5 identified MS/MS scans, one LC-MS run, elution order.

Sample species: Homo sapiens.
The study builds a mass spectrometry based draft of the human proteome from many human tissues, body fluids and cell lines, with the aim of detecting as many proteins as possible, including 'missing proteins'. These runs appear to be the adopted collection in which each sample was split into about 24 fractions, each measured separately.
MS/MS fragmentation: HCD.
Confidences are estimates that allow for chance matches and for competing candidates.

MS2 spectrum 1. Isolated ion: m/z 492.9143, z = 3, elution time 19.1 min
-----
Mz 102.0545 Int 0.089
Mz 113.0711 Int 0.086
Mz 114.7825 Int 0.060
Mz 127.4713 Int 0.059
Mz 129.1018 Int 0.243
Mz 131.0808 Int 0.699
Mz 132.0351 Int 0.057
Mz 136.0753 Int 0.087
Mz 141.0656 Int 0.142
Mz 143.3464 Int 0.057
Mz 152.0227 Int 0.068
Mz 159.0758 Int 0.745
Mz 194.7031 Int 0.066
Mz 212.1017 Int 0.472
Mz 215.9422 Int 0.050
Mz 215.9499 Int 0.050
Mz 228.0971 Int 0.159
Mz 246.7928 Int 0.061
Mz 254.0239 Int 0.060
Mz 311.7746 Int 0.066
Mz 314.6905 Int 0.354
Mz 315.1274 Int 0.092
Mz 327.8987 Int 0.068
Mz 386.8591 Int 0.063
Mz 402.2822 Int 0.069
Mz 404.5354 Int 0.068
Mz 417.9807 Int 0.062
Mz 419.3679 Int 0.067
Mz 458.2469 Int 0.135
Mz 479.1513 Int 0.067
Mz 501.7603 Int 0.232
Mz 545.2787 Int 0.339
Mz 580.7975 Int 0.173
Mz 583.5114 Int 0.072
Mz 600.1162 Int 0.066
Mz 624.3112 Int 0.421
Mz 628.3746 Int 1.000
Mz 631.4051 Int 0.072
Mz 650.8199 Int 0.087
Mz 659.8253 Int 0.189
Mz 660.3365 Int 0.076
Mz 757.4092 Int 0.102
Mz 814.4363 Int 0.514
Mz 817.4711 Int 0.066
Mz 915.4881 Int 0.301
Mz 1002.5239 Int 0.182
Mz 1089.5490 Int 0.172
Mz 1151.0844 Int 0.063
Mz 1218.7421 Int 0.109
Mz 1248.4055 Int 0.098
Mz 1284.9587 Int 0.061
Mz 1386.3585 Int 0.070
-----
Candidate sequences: {"ASASASSTGEPEVKR": "confident"}
Organism: Homo sapiens
Precursor neutral mass: 1475.721 Da
Peaks accounted for: 402.2822 = y3 +VKR; 628.3746 = y5 +PE; 314.6905 = y5^2; 757.4092 = y6 +E; 814.4363 = y7 +G; 915.4881 = y8 +T; 458.2469 = y8^2; 1002.5239 = y9 +S; 501.7603 = y9^2; 1089.5490 = y10 +S; 545.2787 = y10^2; 580.7975 = y11^2 +A; 624.3112 = y12^2 +S; 659.8253 = y13^2 +A; 159.0758 = b2 +AS; 650.8199 = y13-H2O^2; 141.0656 = b2-H2O; 212.1017 = b3-H2O; 131.0808 = a2; 102.0545 = immonium E

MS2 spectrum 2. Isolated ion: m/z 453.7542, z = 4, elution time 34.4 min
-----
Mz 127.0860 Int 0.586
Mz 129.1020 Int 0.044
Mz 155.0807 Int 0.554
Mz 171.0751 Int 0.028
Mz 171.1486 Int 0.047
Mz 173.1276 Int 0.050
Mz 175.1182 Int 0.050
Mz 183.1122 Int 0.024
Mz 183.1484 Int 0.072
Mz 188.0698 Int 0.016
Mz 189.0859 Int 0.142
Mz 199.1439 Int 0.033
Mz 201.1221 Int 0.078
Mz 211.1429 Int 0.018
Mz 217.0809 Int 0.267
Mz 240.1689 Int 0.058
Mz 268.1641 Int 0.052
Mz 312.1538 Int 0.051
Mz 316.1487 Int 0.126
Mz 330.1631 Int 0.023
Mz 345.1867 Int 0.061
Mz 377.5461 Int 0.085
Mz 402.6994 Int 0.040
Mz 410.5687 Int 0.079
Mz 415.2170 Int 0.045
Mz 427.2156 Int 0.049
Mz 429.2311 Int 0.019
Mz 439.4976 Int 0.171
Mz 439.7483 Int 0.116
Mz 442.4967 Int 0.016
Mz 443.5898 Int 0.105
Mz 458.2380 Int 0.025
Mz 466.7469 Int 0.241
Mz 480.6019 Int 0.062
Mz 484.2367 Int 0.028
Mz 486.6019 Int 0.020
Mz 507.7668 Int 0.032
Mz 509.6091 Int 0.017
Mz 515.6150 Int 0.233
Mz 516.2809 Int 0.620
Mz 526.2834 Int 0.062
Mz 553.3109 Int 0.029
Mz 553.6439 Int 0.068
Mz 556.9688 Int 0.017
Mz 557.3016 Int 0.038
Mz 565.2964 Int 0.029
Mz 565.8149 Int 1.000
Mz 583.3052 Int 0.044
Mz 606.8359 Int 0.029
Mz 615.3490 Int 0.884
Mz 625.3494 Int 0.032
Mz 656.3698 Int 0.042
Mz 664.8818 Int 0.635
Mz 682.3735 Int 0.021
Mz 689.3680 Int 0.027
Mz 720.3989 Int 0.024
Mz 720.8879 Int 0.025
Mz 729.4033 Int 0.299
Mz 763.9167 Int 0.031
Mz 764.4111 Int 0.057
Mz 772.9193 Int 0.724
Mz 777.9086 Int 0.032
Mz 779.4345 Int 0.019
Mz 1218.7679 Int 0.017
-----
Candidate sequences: {"GPISEVVVVKDRETQR": "confident"}
Organism: Homo sapiens
Precursor neutral mass: 1810.988 Da
Peaks accounted for: 175.1182 = y1 +R; 689.3680 = y5; 345.1867 = y5^2; 402.6994 = y6^2 +D; 466.7469 = y7^2 +K; 516.2809 = y8^2 +V; 565.8149 = y9^2 +V; 377.5461 = y9^3; 615.3490 = y10^2 +V; 410.5687 = y10^3; 664.8818 = y11^2 +V; 443.5898 = y11^3; 729.4033 = y12^2 +E; 486.6019 = y12^3; 772.9193 = y13^2 +S; 515.6150 = y13^3; 553.3109 = y14^3 +I; 439.4976 = y15^4 +P; 155.0807 = b2 +GP; 268.1641 = b3 +I; 484.2367 = b5 +SE; 583.3052 = b6 +V; 682.3735 = b7 +V; 458.2380 = y7-NH3^2; 507.7668 = y8-NH3^2; 557.3016 = y9-NH3^2; 606.8359 = y10-NH3^2; 656.3698 = y11-NH3^2; 720.3989 = y12-H2O^2; 720.8879 = y12-NH3^2; 763.9167 = y13-H2O^2; 764.4111 = y13-NH3^2; 565.2964 = b6-H2O; 127.0860 = a2; 240.1689 = a3; 171.1486 = int. VV-CO; 173.1276 = int. IS-CO; 183.1122 = int. IS-H2O; 183.1484 = int. PI-CO; 189.0859 = int. SE-CO; 199.1439 = int. VV; 201.1221 = int. IS; 211.1429 = int. PI; 217.0809 = int. SE; 312.1538 = int. ISE-H2O; 316.1487 = int. SEV; 330.1631 = int. ISE; 415.2170 = int. SEVV; 427.2156 = int. PISE; 429.2311 = int. ISEV; 526.2834 = int. PISEV; 625.3494 = int. PISEVV; 439.7483 = y15^4 13C

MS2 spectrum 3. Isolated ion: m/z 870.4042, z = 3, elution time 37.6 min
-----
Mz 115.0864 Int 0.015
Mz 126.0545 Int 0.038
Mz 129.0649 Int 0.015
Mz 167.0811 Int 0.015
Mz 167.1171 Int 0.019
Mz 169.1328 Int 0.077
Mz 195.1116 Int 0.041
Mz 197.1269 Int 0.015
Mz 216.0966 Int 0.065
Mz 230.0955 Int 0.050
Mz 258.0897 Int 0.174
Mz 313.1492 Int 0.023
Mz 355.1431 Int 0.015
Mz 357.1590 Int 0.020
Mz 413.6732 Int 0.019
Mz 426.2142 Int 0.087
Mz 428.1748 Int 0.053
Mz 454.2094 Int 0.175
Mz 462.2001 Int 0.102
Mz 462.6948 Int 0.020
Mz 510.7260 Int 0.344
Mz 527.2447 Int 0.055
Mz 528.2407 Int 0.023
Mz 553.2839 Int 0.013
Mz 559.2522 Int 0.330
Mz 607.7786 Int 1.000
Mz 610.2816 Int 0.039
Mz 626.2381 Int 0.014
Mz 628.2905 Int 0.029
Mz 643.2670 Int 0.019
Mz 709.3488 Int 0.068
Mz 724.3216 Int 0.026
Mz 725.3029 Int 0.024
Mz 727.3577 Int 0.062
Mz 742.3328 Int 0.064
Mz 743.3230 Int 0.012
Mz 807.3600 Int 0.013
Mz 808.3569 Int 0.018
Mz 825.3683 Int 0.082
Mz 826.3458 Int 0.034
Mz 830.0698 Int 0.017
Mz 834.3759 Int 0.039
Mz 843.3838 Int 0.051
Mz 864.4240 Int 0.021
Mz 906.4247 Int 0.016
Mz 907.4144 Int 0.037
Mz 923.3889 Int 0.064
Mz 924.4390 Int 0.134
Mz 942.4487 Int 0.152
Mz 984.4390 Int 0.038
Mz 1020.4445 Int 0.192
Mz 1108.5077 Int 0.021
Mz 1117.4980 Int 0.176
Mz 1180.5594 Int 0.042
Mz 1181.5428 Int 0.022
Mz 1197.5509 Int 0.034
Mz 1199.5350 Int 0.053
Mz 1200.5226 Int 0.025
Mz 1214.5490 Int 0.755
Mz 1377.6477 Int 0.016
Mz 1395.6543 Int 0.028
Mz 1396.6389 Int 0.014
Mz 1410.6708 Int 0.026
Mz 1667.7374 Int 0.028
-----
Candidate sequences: {"TNPSQDVTVPC[+57.0215]PVPPPPPC[+57.0215]C[+57.0215]HPR": "confident"}
Precursor neutral mass: 2608.191 Da
Peaks accounted for: 826.3458 = y6; 413.6732 = y6^2; 923.3889 = y7 +P; 462.2001 = y7^2; 1020.4445 = y8 +P; 510.7260 = y8^2; 1117.4980 = y9 +P; 559.2522 = y9^2; 1214.5490 = y10 +P; 607.7786 = y10^2; 1410.6708 = y12 +PV; 1667.7374 = y14 +PC[+57.0215]; 834.3759 = y14^2; 1197.5509 = y21^2; 216.0966 = b2 +TN; 313.1492 = b3 +P; 528.2407 = b5 +SQ; 643.2670 = b6 +D; 742.3328 = b7 +V; 843.3838 = b8 +T; 942.4487 = b9 +V; 1199.5350 = b11 +PC[+57.0215]; 1395.6543 = b13 +PV; 626.2381 = b6-NH3; 724.3216 = b7-H2O; 725.3029 = b7-NH3; 825.3683 = b8-H2O; 924.4390 = b9-H2O; 1377.6477 = b13-H2O; 167.1171 = int. PP-CO; 169.1328 = int. VP-CO; 195.1116 = int. PP; 197.1269 = int. VP; 230.0955 = int. PC[+57.0215]-CO; 258.0897 = int. PC[+57.0215]; 355.1431 = int. PC[+57.0215]P; 357.1590 = int. VPC[+57.0215]; 428.1748 = int. PSQD; 454.2094 = int. VPC[+57.0215]P; 527.2447 = int. PSQDV; 628.2905 = int. PSQDVT

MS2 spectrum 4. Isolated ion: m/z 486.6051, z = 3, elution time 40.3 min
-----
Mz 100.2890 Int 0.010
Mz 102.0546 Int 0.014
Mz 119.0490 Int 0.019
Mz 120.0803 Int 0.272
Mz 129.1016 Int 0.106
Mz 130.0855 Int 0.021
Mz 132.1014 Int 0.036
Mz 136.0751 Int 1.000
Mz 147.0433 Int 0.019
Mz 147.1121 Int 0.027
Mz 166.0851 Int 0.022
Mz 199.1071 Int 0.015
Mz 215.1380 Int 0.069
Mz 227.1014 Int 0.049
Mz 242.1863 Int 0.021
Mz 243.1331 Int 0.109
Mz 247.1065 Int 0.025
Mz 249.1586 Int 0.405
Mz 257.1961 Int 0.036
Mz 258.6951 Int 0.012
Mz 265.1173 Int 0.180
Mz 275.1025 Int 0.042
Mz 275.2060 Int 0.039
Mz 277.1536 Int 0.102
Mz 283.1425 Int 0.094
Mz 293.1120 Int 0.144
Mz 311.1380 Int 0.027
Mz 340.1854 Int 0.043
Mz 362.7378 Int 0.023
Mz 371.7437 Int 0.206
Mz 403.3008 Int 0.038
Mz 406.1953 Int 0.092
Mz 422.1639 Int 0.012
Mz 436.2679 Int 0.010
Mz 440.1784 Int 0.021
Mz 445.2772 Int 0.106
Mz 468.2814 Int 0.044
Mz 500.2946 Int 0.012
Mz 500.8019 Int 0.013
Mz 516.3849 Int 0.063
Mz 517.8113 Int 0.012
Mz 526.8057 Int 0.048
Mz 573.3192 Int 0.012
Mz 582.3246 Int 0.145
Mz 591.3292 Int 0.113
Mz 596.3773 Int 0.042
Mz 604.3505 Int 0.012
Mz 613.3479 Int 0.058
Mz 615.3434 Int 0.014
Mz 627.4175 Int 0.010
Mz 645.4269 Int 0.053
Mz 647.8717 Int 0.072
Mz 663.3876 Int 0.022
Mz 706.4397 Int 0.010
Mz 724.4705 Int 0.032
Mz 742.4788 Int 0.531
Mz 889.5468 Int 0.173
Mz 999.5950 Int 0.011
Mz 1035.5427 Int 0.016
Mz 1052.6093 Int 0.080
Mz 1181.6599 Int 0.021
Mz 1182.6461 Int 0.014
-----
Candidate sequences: {"YLEYFPELKKK": "confident"}
Organism: Homo sapiens
Precursor neutral mass: 1456.793 Da
Peaks accounted for: 147.1121 = y1 +K; 275.2060 = y2 +K; 403.3008 = y3 +K; 516.3849 = y4 +L; 258.6951 = y4^2; 645.4269 = y5 +E; 742.4788 = y6 +P; 371.7437 = y6^2; 889.5468 = y7 +F; 445.2772 = y7^2; 1052.6093 = y8 +Y; 526.8057 = y8^2; 1181.6599 = y9 +E; 591.3292 = y9^2; 647.8717 = y10^2 +L; 277.1536 = b2 +YL; 406.1953 = b3 +E; 129.1016 = y1-H2O; 130.0855 = y1-NH3; 257.1961 = y2-H2O; 627.4175 = y5-H2O; 724.4705 = y6-H2O; 362.7378 = y6-H2O^2; 436.2679 = y7-H2O^2; 582.3246 = y9-H2O^2; 249.1586 = a2; 199.1071 = int. PE-CO; 215.1380 = int. LE-CO; 227.1014 = int. PE; 242.1863 = int. LK; 243.1331 = int. LE; 265.1173 = int. EY-CO; 275.1025 = int. EY-H2O; 283.1425 = int. YF-CO; 293.1120 = int. EY; 311.1380 = int. YF; 340.1854 = int. PEL; 440.1784 = int. EYF; 468.2814 = int. PELK; 596.3773 = int. PELKK; 102.0546 = immonium E; 120.0803 = immonium F; 136.0751 = immonium Y

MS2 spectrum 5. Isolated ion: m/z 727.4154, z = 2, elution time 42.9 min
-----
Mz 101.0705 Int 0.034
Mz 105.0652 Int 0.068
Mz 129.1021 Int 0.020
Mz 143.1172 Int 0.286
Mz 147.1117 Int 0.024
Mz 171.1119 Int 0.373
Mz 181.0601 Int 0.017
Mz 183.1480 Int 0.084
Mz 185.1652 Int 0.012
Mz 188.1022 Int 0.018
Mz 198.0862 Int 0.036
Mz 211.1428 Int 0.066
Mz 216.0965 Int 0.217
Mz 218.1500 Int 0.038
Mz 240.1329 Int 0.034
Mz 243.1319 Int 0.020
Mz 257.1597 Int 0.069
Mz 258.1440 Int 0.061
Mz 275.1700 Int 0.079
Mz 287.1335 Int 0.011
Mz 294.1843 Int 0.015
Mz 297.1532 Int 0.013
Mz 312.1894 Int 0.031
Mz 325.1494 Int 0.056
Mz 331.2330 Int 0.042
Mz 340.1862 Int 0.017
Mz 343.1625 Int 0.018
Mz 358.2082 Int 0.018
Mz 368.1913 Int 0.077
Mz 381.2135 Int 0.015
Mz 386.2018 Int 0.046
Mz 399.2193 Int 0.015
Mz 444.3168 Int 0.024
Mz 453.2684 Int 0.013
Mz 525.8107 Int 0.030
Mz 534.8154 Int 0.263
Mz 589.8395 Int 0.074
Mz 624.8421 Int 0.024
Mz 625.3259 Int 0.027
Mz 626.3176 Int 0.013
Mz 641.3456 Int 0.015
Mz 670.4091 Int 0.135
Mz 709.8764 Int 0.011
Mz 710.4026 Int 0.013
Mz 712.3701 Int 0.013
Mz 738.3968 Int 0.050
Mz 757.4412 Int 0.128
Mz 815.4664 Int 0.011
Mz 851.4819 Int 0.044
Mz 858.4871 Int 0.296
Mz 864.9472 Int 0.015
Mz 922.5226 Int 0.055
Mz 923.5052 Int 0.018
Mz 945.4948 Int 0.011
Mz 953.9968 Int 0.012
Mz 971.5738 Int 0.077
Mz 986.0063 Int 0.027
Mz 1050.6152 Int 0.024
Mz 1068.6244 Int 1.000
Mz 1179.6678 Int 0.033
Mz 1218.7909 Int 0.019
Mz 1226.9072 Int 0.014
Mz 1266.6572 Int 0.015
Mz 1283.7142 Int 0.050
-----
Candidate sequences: {"AVSQPITSPEILAK": "confident"}
Organism: Homo sapiens
Precursor neutral mass: 1452.816 Da
Peaks accounted for: 147.1117 = y1 +K; 218.1500 = y2 +A; 331.2330 = y3 +L; 444.3168 = y4 +I; 670.4091 = y6 +PE; 757.4412 = y7 +S; 858.4871 = y8 +T; 971.5738 = y9 +I; 1068.6244 = y10 +P; 534.8154 = y10^2; 1283.7142 = y12 +SQ; 171.1119 = b2 +AV; 258.1440 = b3 +S; 386.2018 = b4 +Q; 129.1021 = y1-H2O; 1050.6152 = y10-H2O; 525.8107 = y10-H2O^2; 1179.6678 = y11-NH3; 589.8395 = y11-H2O^2; 240.1329 = b3-H2O; 368.1913 = b4-H2O; 143.1172 = a2; 358.2082 = a4; 183.1480 = int. PI-CO; 188.1022 = int. SQ-CO; 198.0862 = int. SQ-H2O; 211.1428 = int. PI; 216.0965 = int. SQ; 243.1319 = int. EI; 312.1894 = int. PIT; 340.1862 = int. PEI; 399.2193 = int. PITS; 453.2684 = int. PEIL; 101.0705 = immonium Q